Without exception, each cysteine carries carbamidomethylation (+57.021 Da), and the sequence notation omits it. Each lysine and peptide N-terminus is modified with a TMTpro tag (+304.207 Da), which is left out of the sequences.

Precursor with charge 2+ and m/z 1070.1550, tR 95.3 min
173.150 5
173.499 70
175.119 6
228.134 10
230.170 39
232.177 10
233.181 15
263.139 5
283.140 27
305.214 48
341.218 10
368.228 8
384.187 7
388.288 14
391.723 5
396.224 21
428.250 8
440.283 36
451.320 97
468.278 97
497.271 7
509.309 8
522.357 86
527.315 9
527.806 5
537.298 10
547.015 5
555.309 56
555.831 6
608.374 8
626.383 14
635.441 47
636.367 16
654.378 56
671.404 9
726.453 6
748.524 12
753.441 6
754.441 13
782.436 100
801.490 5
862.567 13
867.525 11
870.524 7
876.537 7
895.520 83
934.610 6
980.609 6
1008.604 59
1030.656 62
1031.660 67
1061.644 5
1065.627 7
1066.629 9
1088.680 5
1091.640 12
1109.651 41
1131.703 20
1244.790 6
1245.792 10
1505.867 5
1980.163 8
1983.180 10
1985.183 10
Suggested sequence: YSVQLLTPANLLAK (firm, 99%)
Modifications: only the fixed ones; Intensity explained: 79%; Backbone bonds with an ion: 12 of 13; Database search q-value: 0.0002; Observed mass: 2138.295 Da
Fragment matches:
y_1: 451.320
y_2: 522.357
y_3: 635.441
y_4: 748.524
y_5: 862.567
y_7: 1030.656
y_8: 1131.703
y_9: 1244.790
b_1: 468.278
b_2: 555.309
b_3: 654.378
b_4: 782.436
b_5: 895.520
b_6: 1008.604
b_7: 1109.651
b_2-H2O: 537.298
b_3-H2O: 636.367
b_7-H2O: 1091.640
a_1: 440.283
a_2: 527.315
a_3: 626.383
a_4: 754.441
a_5: 867.525
a_6: 980.609
precursor-NH3++: 1061.644
VQ internal: 228.134
PAN internal: 283.140
VQL internal: 341.218
TPAN internal: 384.187
PANL internal: 396.224
SVQL internal: 428.250
PANLL internal: 509.309
tag ion: 305.214
y_7 iso1: 1031.660

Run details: The sample was obtained from Rattus norvegicus. Experimental condition: material: whole brain. The proteins had been digested by trypsin. Mass spectrometer Orbitrap Fusion, fragmentation HCD.